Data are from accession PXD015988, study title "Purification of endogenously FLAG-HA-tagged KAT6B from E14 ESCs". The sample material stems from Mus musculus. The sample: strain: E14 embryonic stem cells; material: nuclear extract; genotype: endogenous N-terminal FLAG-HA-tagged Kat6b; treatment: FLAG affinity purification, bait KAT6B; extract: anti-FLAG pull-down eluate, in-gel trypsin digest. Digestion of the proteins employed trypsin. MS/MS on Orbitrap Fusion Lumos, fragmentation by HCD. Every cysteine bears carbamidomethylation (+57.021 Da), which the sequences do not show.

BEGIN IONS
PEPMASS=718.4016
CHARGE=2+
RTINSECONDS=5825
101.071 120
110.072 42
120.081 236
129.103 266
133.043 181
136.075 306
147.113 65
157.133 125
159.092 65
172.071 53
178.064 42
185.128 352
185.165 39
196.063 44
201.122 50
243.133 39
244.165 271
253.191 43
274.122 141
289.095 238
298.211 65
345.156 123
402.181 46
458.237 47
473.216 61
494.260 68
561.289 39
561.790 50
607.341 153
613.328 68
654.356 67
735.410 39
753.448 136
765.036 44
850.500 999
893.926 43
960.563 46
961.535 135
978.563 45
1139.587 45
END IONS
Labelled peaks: 147.113: y1, 244.165: y2, 753.448: y7, 850.500: y8, 978.563: y9, 185.128: b2, 298.211: b3, 458.237: b4, 129.103: y1-H2O, 961.535: y9-NH3, 561.289: y10-NH3++, 157.133: a2, 243.133: LE internal, 274.122: LC internal, 289.095: CQ internal, 345.156: ALC internal, 402.181: LCQ internal, 473.216: ALCQ internal, 494.260: PPGLE internal, 607.341: PPGLEL internal, 101.071: immonium Q, 133.043: immonium C(cam), 561.790: y10-NH3++ isotope
Proposed peptide: LALCQPPGLELPK
Match probability: 99%
Alternative assignments: nothing close
Formula: C65H110N16O18S | Theoretical neutral mass: 1434.7905 Da | Error: -1.3 ppm | Bond coverage: 7 of 12 | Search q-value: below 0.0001 | Organism: Mus musculus | Order not shown by the fragments: L1-A2, P7-L11